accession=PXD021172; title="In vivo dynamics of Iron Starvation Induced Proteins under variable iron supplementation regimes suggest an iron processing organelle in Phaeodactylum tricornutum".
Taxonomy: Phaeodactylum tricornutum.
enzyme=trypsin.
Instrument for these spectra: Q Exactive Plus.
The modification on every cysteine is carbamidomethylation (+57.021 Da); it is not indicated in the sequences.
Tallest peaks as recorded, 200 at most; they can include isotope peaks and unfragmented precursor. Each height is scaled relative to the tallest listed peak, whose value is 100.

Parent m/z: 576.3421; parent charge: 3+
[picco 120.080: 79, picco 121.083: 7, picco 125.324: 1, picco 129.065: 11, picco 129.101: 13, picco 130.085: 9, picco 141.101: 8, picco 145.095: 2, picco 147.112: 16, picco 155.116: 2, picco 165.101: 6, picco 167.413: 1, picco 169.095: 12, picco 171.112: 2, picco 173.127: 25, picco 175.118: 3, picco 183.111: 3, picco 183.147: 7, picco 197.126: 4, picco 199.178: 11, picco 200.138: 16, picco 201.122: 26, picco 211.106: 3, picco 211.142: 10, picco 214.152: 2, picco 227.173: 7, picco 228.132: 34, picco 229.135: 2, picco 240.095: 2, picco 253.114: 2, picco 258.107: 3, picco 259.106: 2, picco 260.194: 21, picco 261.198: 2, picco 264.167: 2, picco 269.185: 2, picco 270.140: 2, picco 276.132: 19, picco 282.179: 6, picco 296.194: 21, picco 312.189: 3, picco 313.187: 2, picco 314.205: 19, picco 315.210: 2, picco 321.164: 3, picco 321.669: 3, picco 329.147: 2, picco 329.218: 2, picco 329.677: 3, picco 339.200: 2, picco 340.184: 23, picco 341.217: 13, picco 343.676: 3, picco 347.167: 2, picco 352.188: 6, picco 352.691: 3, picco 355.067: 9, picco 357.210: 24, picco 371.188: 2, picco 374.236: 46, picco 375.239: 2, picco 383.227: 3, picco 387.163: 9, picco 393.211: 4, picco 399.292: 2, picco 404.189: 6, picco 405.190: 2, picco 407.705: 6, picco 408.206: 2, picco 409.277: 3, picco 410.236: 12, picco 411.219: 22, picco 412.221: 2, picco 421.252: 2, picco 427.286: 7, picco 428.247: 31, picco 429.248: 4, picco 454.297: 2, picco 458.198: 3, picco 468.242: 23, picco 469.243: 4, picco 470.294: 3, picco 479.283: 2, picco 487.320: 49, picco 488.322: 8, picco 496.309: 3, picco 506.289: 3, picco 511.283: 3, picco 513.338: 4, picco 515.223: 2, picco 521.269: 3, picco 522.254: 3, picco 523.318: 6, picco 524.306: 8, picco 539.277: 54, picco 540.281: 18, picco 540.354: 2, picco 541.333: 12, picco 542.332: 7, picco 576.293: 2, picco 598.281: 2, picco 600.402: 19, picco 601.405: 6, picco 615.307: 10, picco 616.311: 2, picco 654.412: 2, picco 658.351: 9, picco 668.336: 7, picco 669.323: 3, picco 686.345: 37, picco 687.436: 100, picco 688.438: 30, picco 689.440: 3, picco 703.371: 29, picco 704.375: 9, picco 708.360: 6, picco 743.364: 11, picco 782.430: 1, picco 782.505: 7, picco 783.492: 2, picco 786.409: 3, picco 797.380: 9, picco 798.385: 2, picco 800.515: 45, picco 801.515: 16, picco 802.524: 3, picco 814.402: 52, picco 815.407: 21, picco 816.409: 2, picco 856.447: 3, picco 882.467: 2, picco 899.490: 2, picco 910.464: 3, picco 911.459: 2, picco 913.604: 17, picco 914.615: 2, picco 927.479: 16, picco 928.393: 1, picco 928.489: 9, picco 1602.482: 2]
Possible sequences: {"APLEQFQILSLINIK": "secure"}
Molecular formula: C81H135N19O22; Calculated monoisotopic mass: 1726.0029 Da; Precursor error: +0.9 ppm; Backbone bonds with an ion: 13 of 14; Organism: Phaeodactylum tricornutum; Neutral mass: 1726.004 Da
Peak labels: 687.436 [y6], 120.080 [Imm-F], 539.277 [b5], 814.402 [b7], 487.320 [y4], 374.236 [y3], 800.515 [y7], 686.345 [b6], 228.132 [int. IN], 428.247 [int. SLIN], 688.438 [y6 isotope], 201.122 [int. LS], 173.127 [int. LS-28], 357.210 [y3-17], 468.242 [int. PLEQ], 340.184 [int. PLE], 411.219 [b4], 296.194 [int. ILS-18], 260.194 [y2], 815.407 [b7 isotope], 600.402 [y5], 314.205 [int. ILS], 276.132 [int. QF], 540.281 [b5 isotope], 913.604 [y8], 147.112 [y1], 200.138 [int. IN-28], 801.515 [y7 isotope], 927.479 [b8], 341.217 [int. LIN], 129.101 [y1-18], 169.095 [b2], 199.178 [int. IL-28], 743.364 [int. PLEQFQ], 615.307 [int. PLEQF], 211.142 [int. PL], 928.489 [b8 isotope], 658.351 [a6], 797.380 [b7-17], 130.085 [y1-17], 488.322 [y4 isotope], 141.101 [a2], 227.173 [int. IL], 121.083 [Imm-F isotope], 668.336 [b6-18], 782.505 [y7-18], 183.147 [int. PL-28], 427.286 [int. ILSL], 601.405 [y5 isotope], 404.189 [int. QFQ], 282.179 [b3], 429.248 [int. SLIN isotope], 469.243 [int. PLEQ isotope], 393.211 [b4-18], 522.254 [b5-17], 669.323 [b6-17], 258.107 [int. EQ], 511.283 [a5], 470.294 [y4-17], 786.409 [a7], 521.269 [b5-18], 383.227 [a4], 910.464 [b8-17], 183.111 [int. LS-18], 689.440 [y6 2nd isotope], 802.524 [y7 2nd isotope], 816.409 [b7 2nd isotope], 412.221 [b4 isotope], 240.095 [int. EQ-18], 375.239 [y3 isotope], 371.188 [int. LEQ], 798.385 [b7-17 isotope], 616.311 [int. PLEQF isotope], 783.492 [y7-17], 454.297 [int. LINI], 264.167 [b3-18], 261.198 [y2 isotope], 315.210 [int. ILS isotope], 899.490 [a8], 405.190 [int. QFQ isotope], 229.135 [int. IN isotope]